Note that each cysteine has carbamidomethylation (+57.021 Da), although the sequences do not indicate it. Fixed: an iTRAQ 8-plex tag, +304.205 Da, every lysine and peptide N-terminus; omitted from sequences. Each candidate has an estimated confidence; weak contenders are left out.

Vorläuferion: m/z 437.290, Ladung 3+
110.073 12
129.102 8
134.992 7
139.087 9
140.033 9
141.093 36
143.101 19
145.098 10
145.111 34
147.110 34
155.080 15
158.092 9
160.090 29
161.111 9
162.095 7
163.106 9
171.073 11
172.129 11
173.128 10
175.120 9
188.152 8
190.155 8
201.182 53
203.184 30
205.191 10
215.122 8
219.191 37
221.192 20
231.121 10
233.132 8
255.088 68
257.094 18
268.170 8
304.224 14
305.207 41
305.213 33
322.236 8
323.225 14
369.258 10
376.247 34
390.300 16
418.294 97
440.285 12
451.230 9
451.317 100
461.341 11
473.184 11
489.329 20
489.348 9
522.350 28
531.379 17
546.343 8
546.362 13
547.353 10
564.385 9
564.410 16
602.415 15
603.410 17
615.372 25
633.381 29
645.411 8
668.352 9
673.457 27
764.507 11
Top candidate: IAGSIIK
Chance of being right: 0.98
Could also be: nothing close
Chemical formula: C46[13C]14H108N14[15N]2O15; Cleavages seen: 6 of 6; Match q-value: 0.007; Source protein: Fibrous sheath-interacting protein 2 (Fsip2, A2ARZ3); Position in protein: 5238-5244; Organism: Mus musculus; Precursor neutral mass: 1308.848 Da; Order not shown by the fragments: none
Peak annotations:
451.317 → y1
418.294 → b1
305.213 → intact tag
633.381 → b4
615.372 → b4-H2O
489.329 → b2
390.300 → a1
564.410 → y2
546.362 → b3
461.341 → a2
764.507 → y4

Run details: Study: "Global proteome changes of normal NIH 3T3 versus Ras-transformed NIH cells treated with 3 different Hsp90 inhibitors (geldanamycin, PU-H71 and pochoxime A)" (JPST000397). The material is from Mus musculus. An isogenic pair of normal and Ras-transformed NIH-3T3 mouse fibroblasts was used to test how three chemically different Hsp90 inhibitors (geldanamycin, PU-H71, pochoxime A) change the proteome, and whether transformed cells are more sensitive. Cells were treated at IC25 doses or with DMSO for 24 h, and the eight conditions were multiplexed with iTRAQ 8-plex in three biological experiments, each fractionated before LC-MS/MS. Sample conditions: material: cultured fibroblast cells; time: 24 h treatment; medium: DMEM with 10% fetal bovine serum; mixed in run: normal NIH-3T3 and Ras-transformed NIH-3T3 cells treated with vehicle (DMSO), geldanamycin, PU-H71 or pochoxime A. Peptides were produced with trypsin as the protease. What were the spectra measured on? TripleTOF 5600.